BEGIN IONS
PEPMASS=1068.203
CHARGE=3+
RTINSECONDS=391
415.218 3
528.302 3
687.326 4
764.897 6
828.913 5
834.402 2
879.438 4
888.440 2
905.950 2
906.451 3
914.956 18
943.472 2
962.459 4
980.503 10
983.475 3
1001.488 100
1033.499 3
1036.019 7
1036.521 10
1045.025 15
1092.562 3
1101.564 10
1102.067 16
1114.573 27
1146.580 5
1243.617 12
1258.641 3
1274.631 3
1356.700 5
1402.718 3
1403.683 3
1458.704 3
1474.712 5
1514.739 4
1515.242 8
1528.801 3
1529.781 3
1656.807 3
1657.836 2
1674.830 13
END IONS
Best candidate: SNLDSGIFQALQEASITALELPDSDLDALR
Confidence in the match: very likely
PTMs: none | Explained intensity: 61% | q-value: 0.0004 | Neutral mass: 3201.587 Da
Explained peaks:
1001.488	y9+
1114.573	y10+
1243.617	y11+
1356.700	y12+
1528.801	y14+
764.897	y14++
1258.641	y23++
687.326	b7+
834.402	b8+
962.459	b9+
1033.499	b10+
1146.580	b11+
1274.631	b12+
1403.683	b13+
1474.712	b14+
1674.830	b16+
983.475	y9-H2O+
1656.807	b16-H2O+
415.218	internal TALE

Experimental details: Enzymatic digestion was performed using trypsin. Fragmentation by CID; spectra measured on LTQ Orbitrap Velos.